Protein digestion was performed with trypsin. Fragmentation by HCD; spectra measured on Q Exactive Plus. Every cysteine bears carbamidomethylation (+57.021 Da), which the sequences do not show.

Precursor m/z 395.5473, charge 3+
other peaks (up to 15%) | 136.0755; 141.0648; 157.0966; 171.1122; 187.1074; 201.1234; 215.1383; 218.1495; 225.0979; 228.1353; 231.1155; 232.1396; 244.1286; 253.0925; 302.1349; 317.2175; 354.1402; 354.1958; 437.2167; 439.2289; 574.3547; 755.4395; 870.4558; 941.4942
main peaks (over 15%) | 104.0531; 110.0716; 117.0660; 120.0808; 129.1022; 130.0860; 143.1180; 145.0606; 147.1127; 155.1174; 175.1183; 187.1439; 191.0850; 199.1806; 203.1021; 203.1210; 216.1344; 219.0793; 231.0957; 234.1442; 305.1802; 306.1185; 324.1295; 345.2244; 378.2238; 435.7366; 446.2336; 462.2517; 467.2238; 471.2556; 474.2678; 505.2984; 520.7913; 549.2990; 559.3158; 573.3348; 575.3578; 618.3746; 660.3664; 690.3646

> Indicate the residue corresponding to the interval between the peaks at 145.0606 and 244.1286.
Observed difference: 99.0680. Matching residue: valine (V). Residue mass: 99.0684.

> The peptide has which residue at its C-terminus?
K, lysine.

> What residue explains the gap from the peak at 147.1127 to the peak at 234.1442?
Here the gap is 87.0315, a match for serine (S) with its residue mass of 87.0320.

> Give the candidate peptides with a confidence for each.
SGVADHISIASK
ID confidence: 0.99

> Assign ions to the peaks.
110.0716 → Imm-H
117.0660 → a2
129.1022 → y1-H2O
130.0860 → y1-NH3
145.0606 → b2
147.1127 → y1
201.1234 → y4-NH3++
216.1344 → a3
228.1353 → int GVA
234.1442 → y2
244.1286 → b3
305.1802 → y3
324.1295 → int ADH
378.2238 → y7++
435.7366 → y8++
437.2167 → int ADHI
462.2517 → y9-H2O++
471.2556 → y9++
505.2984 → y5
520.7913 → y10++
549.2990 → y11++
618.3746 → y6
755.4395 → y7
941.4942 → y9
Likely co-fragmented peptide: MSVEIGR, charge 2, m/z 396.21; its peaks: y1 175.1183, b2 219.0793, y2 232.1396, y3 345.2244, y4 474.2678, y5 573.3348, y6 660.3664